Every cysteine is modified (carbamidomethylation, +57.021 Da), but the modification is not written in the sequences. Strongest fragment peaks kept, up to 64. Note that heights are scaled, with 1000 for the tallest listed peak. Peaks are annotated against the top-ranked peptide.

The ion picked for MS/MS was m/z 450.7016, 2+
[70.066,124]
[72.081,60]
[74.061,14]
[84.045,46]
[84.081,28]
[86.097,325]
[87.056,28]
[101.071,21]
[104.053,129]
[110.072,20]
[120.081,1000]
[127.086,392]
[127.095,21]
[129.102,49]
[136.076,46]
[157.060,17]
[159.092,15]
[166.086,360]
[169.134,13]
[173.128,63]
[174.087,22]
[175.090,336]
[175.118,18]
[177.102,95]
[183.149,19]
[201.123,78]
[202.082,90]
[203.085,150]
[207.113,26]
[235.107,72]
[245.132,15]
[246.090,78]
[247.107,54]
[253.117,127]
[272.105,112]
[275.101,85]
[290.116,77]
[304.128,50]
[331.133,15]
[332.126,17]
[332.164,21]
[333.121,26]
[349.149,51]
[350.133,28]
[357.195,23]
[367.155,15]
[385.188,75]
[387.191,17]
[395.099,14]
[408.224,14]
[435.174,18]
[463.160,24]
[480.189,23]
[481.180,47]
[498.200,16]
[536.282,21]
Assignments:
120.081 → immonium F
166.086 → y1
175.090 → a2
86.097 → immonium L/I
203.085 → b2
104.053 → immonium M
253.117 → y2
272.105 → b3-18
202.082 → int NS
246.090 → int MN
201.123 → int SI
290.116 → b3
385.188 → b4-18
235.107 → y2-18
173.128 → int SI-28
349.149 → y3-18
350.133 → y3-17
87.056 → immonium N
333.121 → int MNS
480.189 → y4-18
174.087 → int NS-28
332.164 → int MSI
498.200 → y4
245.132 → int IM
367.155 → y3
Best match: AMSIMNSF
Confidence in the match: 99%
Monoisotopic mass: 899.3881 Da; Mass error: +0.6 ppm; Share of listed intensity explained: 70%; Bond coverage: 6 of 7; Observed mass: 899.389 Da; Peptide ends: one end was not made by the enzyme; Residues whose order the peaks leave open: A1-M2

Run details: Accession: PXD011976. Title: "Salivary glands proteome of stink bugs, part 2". The sample originates from Nezara viridula. Conditions of this sample: material: salivary glands; sex and stage: mature female; extract: soluble protein extract, trypsin digest. The sample was digested using trypsin. Data acquired on Q Exactive Plus.